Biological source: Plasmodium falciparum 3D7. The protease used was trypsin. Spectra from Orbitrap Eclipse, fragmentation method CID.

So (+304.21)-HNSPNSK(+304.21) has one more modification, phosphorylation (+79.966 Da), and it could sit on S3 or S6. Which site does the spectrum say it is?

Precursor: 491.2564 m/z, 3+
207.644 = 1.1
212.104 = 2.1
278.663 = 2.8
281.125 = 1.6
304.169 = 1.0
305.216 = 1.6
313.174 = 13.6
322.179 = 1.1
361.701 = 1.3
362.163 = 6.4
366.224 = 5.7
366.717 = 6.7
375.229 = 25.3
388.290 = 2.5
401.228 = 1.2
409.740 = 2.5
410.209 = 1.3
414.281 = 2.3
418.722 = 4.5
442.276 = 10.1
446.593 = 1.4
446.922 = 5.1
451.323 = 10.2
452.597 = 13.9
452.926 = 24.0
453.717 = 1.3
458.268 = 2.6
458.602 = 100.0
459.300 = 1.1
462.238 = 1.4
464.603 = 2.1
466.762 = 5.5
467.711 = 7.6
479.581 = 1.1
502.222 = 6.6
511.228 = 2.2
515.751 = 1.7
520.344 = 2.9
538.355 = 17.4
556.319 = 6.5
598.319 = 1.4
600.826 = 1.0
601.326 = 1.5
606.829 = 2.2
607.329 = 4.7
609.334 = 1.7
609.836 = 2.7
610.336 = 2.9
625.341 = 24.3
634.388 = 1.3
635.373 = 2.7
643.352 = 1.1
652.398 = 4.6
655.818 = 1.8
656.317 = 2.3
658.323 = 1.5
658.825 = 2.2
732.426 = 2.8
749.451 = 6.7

S3 fits y4++ at 375.229, b5++ at 467.711 and y2 at 538.355; the alternative, S6, fails to. The site turns out to be S3: (+304.21)-HNS(+79.97)PNSK(+304.21).

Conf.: 0.99
Peak annotations:
* 212.104 = internal PN
* 278.663 = b2++
* 305.216 = intact tag
* 313.174 = b3-H3PO4++
* 361.701 = b4-H3PO4++
* 362.163 = b3++
* 366.224 = y4-H2O++
* 366.717 = y4-NH3++
* 375.229 = y4++
* 409.740 = y5-H3PO4++
* 414.281 = a1
* 418.722 = b5-H3PO4++
* 442.276 = b1
* 451.323 = y1
* 458.602 = precursor-H3PO4+++
* 462.238 = b6-H3PO4++
* 466.762 = y6-H3PO4++
* 467.711 = b5++
* 502.222 = b6-H2O++
* 511.228 = b6++
* 515.751 = y6++
* 520.344 = y2-H2O
* 538.355 = y2
* 556.319 = b2
* 625.341 = b3-H3PO4
* 634.388 = y3-H2O
* 635.373 = y3-NH3
* 652.398 = y3
* 732.426 = y4-NH3
* 749.451 = y4